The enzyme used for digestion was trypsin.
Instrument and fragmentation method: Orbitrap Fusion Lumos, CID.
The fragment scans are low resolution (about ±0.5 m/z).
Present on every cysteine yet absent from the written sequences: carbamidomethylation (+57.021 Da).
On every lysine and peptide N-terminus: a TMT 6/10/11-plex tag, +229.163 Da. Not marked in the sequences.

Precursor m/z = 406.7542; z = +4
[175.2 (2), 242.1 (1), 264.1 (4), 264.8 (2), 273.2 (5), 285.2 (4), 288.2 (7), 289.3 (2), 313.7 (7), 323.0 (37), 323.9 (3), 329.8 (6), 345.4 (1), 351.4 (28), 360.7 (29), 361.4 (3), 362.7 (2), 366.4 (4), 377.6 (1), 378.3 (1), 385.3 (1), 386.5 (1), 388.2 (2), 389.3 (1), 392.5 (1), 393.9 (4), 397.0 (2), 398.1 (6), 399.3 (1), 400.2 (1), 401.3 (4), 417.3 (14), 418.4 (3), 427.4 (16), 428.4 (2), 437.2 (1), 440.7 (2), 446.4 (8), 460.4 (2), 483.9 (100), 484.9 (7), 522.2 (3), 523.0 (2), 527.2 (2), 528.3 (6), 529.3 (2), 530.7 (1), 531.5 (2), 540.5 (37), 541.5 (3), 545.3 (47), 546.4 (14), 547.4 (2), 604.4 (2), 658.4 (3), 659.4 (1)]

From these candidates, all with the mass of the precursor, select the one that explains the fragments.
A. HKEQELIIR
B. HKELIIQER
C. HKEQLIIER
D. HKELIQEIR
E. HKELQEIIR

Chosen: D (HKELIQEIR).

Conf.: near certain
Explained peaks: y1 = 175.2; y4 2+ = 273.2; y2 = 288.2; b4 3+ = 323.0; y5 2+ = 329.8; b5 3+ = 360.7; y3 = 417.3; y3 iso1 = 418.4; b3 2+ = 427.4; b7 3+ = 446.4; b4 2+ = 483.9; b5 2+ = 540.5; y4 = 545.3; y4 iso1 = 546.4; y5 = 658.4; y5 iso1 = 659.4